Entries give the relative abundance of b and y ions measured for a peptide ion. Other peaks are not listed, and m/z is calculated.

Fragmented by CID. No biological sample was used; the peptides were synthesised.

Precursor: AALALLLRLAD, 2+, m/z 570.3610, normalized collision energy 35
• 205.0819   3 (y2+)
• 318.1660   5 (y3+)
• 327.2027   1 (b4+)
• 411.7816   11 (b8++)
• 440.2867   5 (b5+)
• 442.7818   2 (y8++)
• 468.3237   27 (b9++)
• 474.2671   12 (y4+)
• 499.3239   6 (y9++)
• 503.8422   100 (b10++)
• 534.8424   10 (y10++)
• 553.3708   15 (b6+)
• 587.3511   7 (y5+)
• 666.4549   8 (b7+)
• 700.4352   4 (y6+)
• 813.5193   1 (y7+)
• 822.5560   14 (b8+)
• 935.6401   19 (b9+)
• 1006.6772   1 (b10+)

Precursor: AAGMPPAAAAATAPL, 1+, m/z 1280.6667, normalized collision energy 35
• 596.2861   2 (b7+)
• 667.3232   3 (b8+)
• 738.3604   6 (b9+)
• 809.3975   6 (b10+)
• 853.4778   1 (y10+)
• 880.4346   9 (b11+)
• 950.5306   24 (y11+)
• 981.4822   15 (b12+)
• 1052.5193   100 (b13+)
• 1138.5925   3 (y13+)
• 1149.5721   5 (b14+)

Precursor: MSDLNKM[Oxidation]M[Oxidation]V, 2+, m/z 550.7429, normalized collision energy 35
• 219.0798   25 (b2+)
• 265.1216   21 (y2+)
• 334.1067   50 (b3+)
• 384.1931   4 (y6++)
• 412.1570   25 (y3+)
• 418.6857   36 (b7++)
• 441.7066   32 (y7++)
• 447.1908   32 (b4+)
• 485.2226   32 (y8++)
• 492.2034   100 (b8++)
• 540.2520   32 (y4+)
• 561.2337   14 (b5+)
• 654.2949   100 (y5+)
• 689.3287   14 (b6+)
• 767.3790   32 (y6+)
• 836.3641   32 (b7+)
• 882.4059   54 (y7+)
• 969.4380   21 (y8+)

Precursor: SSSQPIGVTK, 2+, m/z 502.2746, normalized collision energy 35
• 147.1128   2 (y1+)
• 175.0713   5 (b2+)
• 248.1605   12 (y2+)
• 262.1034   2 (b3+)
• 307.6972   2 (y6++)
• 347.2289   1 (y3+)
• 371.7265   18 (y7++)
• 390.1619   16 (b4+)
• 404.2504   14 (y4+)
• 415.2425   17 (y8++)
• 458.7585   5 (y9++)
• 487.2147   2 (b5+)
• 517.3344   2 (y5+)
• 600.2988   5 (b6+)
• 614.3872   100 (y6+)
• 742.4457   9 (y7+)
• 756.3887   10 (b8+)
• 829.4778   12 (y8+)
• 857.4363   4 (b9+)